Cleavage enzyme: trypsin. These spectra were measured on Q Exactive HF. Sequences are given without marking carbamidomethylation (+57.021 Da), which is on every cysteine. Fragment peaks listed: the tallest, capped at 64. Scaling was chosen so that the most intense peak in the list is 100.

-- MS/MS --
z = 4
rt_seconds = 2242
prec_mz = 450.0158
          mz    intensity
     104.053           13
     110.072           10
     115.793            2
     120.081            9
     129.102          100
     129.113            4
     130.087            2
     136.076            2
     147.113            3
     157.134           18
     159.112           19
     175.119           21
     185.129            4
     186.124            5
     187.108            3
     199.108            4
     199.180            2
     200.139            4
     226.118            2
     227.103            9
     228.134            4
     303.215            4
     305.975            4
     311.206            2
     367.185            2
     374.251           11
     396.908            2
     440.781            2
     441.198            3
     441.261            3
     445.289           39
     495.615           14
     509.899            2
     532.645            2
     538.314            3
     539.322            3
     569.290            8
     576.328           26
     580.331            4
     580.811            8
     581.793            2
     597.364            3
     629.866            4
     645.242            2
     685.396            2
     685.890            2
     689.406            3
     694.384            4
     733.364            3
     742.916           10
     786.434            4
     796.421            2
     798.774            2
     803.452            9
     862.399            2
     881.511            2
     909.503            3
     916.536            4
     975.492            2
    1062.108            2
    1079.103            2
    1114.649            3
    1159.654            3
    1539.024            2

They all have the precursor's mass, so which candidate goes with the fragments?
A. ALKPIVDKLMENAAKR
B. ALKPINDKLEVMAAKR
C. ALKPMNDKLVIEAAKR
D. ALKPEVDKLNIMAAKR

D. Tally of matched b and y ions: 9 for A, 10 for B, 9 for C and 19 for D.

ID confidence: 99%
Ions assigned:
104.053 → M immonium
129.113 → R immonium
157.134 → a_2
175.119 → y_1
185.129 → b_2
199.108 → PE-CO internal
200.139 → AK internal
227.103 → PE internal
228.134 → LN internal
303.215 → y_2
374.251 → y_3
441.198 → PEVD internal
441.261 → b_8++
445.289 → y_4
495.615 → y_13+++
538.314 → y_14+++
539.322 → b_5
569.290 → PEVDK internal
576.328 → y_5
580.331 → y_10++
629.866 → y_11++
685.396 → y_12-H2O++
685.890 → y_12-NH3++
689.406 → y_6
694.384 → y_12++
742.916 → y_13++
786.434 → y_7-NH3
803.452 → y_7
881.511 → b_8
916.536 → y_8
1159.654 → y_10